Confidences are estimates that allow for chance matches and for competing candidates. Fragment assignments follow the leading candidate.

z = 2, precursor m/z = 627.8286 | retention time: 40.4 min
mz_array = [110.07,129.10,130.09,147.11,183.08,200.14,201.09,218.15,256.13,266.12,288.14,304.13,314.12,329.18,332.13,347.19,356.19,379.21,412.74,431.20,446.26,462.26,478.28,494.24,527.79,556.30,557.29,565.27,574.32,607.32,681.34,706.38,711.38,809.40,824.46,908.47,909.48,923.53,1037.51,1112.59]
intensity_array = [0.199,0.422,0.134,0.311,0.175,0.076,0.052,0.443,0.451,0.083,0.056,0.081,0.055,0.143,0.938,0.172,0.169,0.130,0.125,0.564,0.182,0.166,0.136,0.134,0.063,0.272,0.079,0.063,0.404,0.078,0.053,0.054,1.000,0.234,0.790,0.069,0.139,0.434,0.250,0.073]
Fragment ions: y1 (147.11); y2 (218.15); y3 (347.19); y4 (446.26); y5 (574.32); y6 (711.38); y6(2+) (356.19); y7 (824.46); y7(2+) (412.74); y8 (923.53); y8(2+) (462.26); y9(2+) (527.79); y10(2+) (556.30); b2 (201.09); b3 (332.13); b4 (431.20); b6 (681.34); b7 (809.40); b8 (908.47); b9 (1037.51); y1-H2O (129.10); y1-NH3 (130.09); y2-H2O (200.14); y3-H2O (329.18); y5-NH3 (557.29); b2-H2O (183.08); b3-H2O (314.12); a3 (304.13); int. HQ (266.12); int. GMV (288.14); int. IHQ (379.21); int. VIHQ (478.28); int. HQVE (494.24); imm. H (110.07)
Proposed sequence: [+42.0106]-TGMVIHQVEAK
Certainty: 0.99
PTMs: acetylation on the N-terminus
Chemical formula: C54H91N15O17S
Calculated monoisotopic mass: 1253.6438 Da
Backbone bonds with an ion: 10 of 10
Precursor neutral mass: 1253.643 Da
Order taken from the database: none

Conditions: Sample from Homo sapiens. The digestion used trypsin. Fragmentation technique: HCD.